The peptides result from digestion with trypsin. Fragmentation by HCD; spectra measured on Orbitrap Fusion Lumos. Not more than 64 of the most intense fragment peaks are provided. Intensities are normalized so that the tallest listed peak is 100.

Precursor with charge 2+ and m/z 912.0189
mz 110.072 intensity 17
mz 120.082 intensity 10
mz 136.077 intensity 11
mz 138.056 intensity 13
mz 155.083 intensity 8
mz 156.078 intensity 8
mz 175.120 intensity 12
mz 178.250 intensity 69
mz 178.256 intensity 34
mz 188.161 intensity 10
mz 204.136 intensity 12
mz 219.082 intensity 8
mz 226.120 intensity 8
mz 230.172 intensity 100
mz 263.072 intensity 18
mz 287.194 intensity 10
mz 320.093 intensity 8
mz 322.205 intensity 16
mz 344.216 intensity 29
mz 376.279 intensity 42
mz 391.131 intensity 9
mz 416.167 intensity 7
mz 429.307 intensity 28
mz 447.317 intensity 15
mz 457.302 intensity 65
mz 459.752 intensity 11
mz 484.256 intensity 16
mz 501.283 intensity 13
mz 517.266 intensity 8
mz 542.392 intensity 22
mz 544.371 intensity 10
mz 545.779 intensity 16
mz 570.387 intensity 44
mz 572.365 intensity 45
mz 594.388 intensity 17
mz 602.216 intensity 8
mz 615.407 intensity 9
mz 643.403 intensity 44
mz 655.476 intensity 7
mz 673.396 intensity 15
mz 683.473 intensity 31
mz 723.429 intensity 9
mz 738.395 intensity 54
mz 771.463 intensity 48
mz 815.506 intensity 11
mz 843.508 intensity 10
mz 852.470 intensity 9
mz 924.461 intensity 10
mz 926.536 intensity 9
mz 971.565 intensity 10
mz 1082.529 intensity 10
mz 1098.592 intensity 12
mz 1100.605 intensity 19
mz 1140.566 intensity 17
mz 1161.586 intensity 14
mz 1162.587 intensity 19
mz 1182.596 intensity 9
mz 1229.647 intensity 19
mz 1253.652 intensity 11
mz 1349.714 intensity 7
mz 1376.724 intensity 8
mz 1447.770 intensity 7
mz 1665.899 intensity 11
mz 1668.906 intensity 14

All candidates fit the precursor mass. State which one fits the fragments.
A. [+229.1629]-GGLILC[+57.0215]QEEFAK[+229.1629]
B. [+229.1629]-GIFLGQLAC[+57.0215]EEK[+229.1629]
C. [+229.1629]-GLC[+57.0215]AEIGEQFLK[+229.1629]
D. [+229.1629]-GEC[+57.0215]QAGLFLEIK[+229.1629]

Which one? A, [+229.1629]-GGLILC[+57.0215]QEEFAK[+229.1629].

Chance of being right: 0.99
Interpreted peaks:
imm(F)	120.082
intact tag	230.172
b1	287.194
b2	344.216
y1	376.279
a3	429.307
y2	447.317
b3	457.302
a4	542.392
b4	570.387
y3	594.388
a5	655.476
b5	683.473
y4	723.429
a6	815.506
b6	843.508
y5	852.470
b7	971.565
b8	1100.605
y7	1140.566
b9	1229.647
y8	1253.652
y9-NH3	1349.714
b10	1376.724
b11	1447.770